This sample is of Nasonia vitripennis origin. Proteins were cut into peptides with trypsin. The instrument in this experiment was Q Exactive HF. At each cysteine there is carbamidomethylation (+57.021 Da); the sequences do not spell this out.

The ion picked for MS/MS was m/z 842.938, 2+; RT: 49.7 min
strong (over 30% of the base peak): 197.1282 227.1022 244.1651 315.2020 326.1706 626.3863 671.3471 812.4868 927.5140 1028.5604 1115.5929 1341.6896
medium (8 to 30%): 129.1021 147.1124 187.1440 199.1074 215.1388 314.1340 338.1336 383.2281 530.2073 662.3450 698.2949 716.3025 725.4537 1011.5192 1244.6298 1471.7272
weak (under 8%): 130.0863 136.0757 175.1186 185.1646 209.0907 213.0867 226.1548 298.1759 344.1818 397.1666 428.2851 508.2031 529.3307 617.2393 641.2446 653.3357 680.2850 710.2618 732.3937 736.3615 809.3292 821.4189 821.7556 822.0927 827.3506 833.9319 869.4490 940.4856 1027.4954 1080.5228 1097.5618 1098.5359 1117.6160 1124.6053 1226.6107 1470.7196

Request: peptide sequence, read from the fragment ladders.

For the precursor at m/z 842.938 in charge state 2+, the neutral mass is 1683.861 Da.

Reading from the C-terminal end, the y series starts at water plus a proton (19.018):
y1 147.1124: +128.0946 = K
y2 244.1651: +97.0527 = P
y3 315.2020: +71.0369 = A
y4 428.2851: +113.0831 = L/I
y5 529.3307: +101.0456 = T
y6 626.3863: +97.0556 = P
y7 725.4537: +99.0674 = V
y8 812.4868: +87.0331 = S
y9 927.5140: +115.0272 = D
y10 1028.5604: +101.0464 = T
y11 1115.5929: +87.0325 = S
y12 1244.6298: +129.0369 = E
y13 1341.6896: +97.0598 = P
y14 1470.7196: +129.0300 = E
The whole peptide (MH+) lies 214.15 above the last y ion, matching a gap (could be L/I + T, in either order)

Take a proton (1.007) as the start and read the b series from the N-terminus:
b2 215.1388: +214.1315 = a gap (could be L/I + T, in either order)
b3 344.1818: +129.0430 = E

From these steps alone: (214.1315 Da)EPESTDSVPTLAPK. I and L are not distinguished.

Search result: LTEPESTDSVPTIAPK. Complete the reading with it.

- LT: calculated 214.132, observed 214.1315
Its calculated mass is 1683.857 Da, and the precursor gives 1683.861.

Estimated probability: 99%
Peak labels: 147.1124 y1, 244.1651 y2, 315.2020 y3, 428.2851 y4, 529.3307 y5, 626.3863 y6, 725.4537 y7, 812.4868 y8, 927.5140 y9, 1028.5604 y10, 1115.5929 y11, 1244.6298 y12, 1341.6896 y13, 671.3471 y13^2+, 1470.7196 y14, 215.1388 b2, 344.1818 b3, 129.1021 y1-18, 130.0863 y1-17, 226.1548 y2-18, 298.1759 y3-17, 662.3450 y13-18^2+, 197.1282 b2-18, 326.1706 b3-18, 187.1440 a2, 833.9319 prec-18^2+, 199.1074 internal-PT, 209.0907 internal-EP-18, 227.1022 internal-EP, 314.1340 internal-PES, 383.2281 internal-PTIA, 530.2073 internal-PESTD, 617.2393 internal-PESTDS, 1471.7272 y14 M+1